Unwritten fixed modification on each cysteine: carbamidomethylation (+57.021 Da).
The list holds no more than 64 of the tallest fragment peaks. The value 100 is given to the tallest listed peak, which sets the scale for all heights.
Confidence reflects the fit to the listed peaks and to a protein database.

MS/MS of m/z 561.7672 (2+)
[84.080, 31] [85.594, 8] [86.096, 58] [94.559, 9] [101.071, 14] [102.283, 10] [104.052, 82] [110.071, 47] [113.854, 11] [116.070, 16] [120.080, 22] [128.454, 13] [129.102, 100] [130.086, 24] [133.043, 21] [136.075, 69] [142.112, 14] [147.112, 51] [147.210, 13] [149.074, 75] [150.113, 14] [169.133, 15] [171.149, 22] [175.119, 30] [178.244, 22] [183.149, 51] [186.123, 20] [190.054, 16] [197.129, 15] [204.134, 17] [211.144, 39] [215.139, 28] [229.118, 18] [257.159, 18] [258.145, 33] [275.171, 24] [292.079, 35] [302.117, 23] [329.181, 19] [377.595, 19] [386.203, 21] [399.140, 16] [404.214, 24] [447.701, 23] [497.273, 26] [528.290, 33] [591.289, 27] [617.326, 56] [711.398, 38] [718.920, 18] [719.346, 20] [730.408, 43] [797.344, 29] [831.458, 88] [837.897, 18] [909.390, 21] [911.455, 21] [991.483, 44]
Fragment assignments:
147.11: y1
275.17: y2
404.21: y3
617.33: y5
730.41: y6
831.46: y7
991.48: y8
292.08: b2
129.10: y1-H2O
130.09: y1-NH3
257.16: y2-H2O
258.15: y2-NH3
386.20: y3-H2O
329.18: int TLN
84.08: imm K-NH3
86.10: imm L/I
101.07: imm Q
104.05: imm M
133.04: imm C(cam)
Top hit: MCTLNVEQK - very high
Elemental formula: C45H79N13O16S2
Intensity explained: 45%
Cleavages seen: 7 of 8
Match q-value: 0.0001
Neutral mass: 1121.520 Da
Order taken from the database: N5-V6

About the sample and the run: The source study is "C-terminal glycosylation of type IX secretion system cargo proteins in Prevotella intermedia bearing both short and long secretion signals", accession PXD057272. This one is from Prevotella intermedia ATCC 25611 = DSM 20706. Enzyme used for proteolysis: trypsin. Spectra from Orbitrap Fusion Lumos.